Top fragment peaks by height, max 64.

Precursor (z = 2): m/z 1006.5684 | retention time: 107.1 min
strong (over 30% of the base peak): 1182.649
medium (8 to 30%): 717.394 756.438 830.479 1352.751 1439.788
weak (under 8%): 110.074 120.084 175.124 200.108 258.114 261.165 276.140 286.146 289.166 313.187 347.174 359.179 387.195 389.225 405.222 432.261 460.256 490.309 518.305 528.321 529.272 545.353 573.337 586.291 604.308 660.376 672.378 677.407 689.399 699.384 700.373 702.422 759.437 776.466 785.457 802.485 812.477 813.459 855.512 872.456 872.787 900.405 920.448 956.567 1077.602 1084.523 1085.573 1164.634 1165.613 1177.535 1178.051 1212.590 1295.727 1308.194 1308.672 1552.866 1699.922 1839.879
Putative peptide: IAQFLSGIPETVPLSAVNR
Chance of being right: 99%
Other contenders: none found
Modifications: none
Theoretical neutral mass: 2011.1102 Da
Precursor mass error: +6.0 ppm
Matched intensity: 73%
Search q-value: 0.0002
Precursor neutral mass: 2011.122 Da
Peak labels:
y2+	289.166
b3+	313.187
int AQF	347.174
a4+	432.261
b4+	460.256
y5-NH3+	529.272
b5+	573.337
b6+	660.376
a7+	689.399
b7-H2O+	699.384
b7-NH3+	700.373
b7+	717.394
y7+	756.438
a8+	802.485
b8-H2O+	812.477
b8-NH3+	813.459
b8+	830.479
y8+	855.512
y9+	956.567
y11-H2O+	1164.634
y11-NH3+	1165.613
y11+	1182.649
y12+	1295.727
y13+	1352.751
y14+	1439.788
y15+	1552.866
y16+	1699.922

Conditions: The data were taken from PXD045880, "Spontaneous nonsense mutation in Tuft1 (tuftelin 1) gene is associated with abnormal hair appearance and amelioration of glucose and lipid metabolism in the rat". Organism: Rattus norvegicus. Sample conditions: strain: BXH6 recombinant inbred; material: liver; genotype: wild type. Digestion enzyme: trypsin. Fragmentation by HCD; spectra measured on Orbitrap Exploris 480.